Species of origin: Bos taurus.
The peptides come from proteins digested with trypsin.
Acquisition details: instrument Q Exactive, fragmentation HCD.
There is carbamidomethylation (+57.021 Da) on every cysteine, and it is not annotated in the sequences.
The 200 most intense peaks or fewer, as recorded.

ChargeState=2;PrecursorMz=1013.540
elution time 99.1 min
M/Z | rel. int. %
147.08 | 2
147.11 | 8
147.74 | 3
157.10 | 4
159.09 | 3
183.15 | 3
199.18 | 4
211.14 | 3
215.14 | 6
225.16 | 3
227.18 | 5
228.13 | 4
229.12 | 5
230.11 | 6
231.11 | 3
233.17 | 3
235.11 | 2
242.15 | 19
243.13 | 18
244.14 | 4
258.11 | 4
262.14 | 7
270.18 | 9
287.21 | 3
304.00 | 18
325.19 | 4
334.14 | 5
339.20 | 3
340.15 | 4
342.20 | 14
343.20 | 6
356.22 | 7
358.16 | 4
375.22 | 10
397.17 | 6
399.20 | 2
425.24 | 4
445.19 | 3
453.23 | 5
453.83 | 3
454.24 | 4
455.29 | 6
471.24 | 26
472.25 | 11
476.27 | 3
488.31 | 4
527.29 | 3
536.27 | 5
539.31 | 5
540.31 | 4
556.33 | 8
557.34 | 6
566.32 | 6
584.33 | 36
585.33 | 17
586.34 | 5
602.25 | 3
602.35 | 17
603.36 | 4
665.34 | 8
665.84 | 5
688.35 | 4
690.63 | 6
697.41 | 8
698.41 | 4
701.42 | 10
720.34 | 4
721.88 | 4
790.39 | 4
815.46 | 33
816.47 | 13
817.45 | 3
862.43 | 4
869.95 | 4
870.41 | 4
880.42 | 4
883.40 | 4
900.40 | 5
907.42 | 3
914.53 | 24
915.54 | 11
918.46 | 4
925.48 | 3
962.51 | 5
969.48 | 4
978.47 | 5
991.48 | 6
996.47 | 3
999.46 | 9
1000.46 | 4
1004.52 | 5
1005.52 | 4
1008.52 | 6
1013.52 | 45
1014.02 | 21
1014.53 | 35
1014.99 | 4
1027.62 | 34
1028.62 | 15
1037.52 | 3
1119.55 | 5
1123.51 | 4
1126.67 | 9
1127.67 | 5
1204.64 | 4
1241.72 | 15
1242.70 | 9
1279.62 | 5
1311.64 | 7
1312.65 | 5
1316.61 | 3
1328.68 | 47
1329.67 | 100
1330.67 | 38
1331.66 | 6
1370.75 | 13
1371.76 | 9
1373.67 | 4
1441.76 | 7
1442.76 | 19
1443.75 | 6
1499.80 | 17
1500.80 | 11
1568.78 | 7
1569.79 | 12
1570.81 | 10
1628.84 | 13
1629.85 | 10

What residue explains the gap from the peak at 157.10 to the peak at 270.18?
Difference 113.08, in line with leucine or isoleucine (L/I) (residue mass 113.08).

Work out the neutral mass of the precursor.
The neutral mass is 2025.065 Da, from (m/z − 1.00728) × 2.

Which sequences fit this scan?
GVLQEEEDVLVNVNLLDK
Probability: 0.99

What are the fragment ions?
- y5-H2O, 584.33
- y9, 1027.62
- y7, 815.46
- y8, 914.53
- y5, 602.35
- y13, 1499.80
- y5-H2O isotope, 585.33
- y9 isotope, 1028.62
- y11, 1241.72
- int. LLD, 342.20
- y12, 1370.75
- y7 isotope, 816.47
- y14, 1628.84
- y13 isotope, 1500.80
- y8 isotope, 915.54
- y6, 701.42
- y14 isotope, 1629.85
- y3, 375.22
- b3, 270.18
- y12 isotope, 1371.76
- b9, 999.46
- y10, 1126.67
- y1, 147.11
- y2, 262.14
- int. LLD isotope, 343.20
- b8, 900.40
- y10 isotope, 1127.67
- parent-H2O++, 1004.52
- y5-H2O 2nd isotope, 586.34
- y15-H2O++, 869.95
- y4, 488.31
- y5 isotope, 603.36
- b9 isotope, 1000.46
- b2, 157.10
- b5, 527.29
Probably mixed in: LELDILPLQEANAELSEK [z=2] - b2 243.13, b3 356.22, b4 471.24, b6 697.41, y12 1328.68, y13 1441.76